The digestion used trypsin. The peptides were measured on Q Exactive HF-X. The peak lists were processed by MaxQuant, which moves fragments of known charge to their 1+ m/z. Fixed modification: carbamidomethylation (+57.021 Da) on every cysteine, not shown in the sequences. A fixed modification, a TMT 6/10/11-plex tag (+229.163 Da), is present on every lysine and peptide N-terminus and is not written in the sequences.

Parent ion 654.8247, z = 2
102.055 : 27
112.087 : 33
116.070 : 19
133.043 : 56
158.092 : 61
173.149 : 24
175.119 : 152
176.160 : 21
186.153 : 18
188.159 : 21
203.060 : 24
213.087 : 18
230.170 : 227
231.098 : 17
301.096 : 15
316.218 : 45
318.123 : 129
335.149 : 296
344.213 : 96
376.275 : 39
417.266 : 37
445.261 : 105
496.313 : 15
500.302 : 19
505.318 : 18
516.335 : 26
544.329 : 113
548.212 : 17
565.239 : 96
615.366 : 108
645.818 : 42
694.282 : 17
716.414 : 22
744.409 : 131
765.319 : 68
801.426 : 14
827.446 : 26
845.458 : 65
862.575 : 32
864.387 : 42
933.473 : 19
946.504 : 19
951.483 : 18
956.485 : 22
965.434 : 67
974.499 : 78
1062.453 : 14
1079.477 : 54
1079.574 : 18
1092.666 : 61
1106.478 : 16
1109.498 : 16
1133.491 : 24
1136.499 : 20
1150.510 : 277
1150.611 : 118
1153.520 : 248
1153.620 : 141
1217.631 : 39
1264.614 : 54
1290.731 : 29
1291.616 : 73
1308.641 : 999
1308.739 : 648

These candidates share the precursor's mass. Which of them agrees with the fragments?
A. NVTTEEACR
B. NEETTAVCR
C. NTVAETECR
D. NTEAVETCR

Answer C: NTVAETECR. Count the b and y ions that match: 7 for A, 5 for B, 14 for C and 9 for D.

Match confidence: secure, 99%
Fragment annotation: 175.12 [y1], 335.15 [y2], 565.24 [y4], 694.28 [y5], 765.32 [y6], 864.39 [y7], 965.43 [y8], 344.21 [b1], 445.26 [b2], 544.33 [b3], 615.37 [b4], 744.41 [b5], 845.46 [b6], 974.50 [b7], 158.09 [y1-NH3], 318.12 [y2-NH3], 548.21 [y4-NH3], 827.45 [b6-H2O], 956.49 [b7-H2O], 316.22 [a1], 417.27 [a2], 516.34 [a3], 716.41 [a5], 946.50 [a7], 645.82 [precursor-H2O++], 1308.64 [precursor], 102.06 [immonium E], 112.09 [immonium R-NH3], 133.04 [immonium C(cam)], 230.17 [cleaved tag]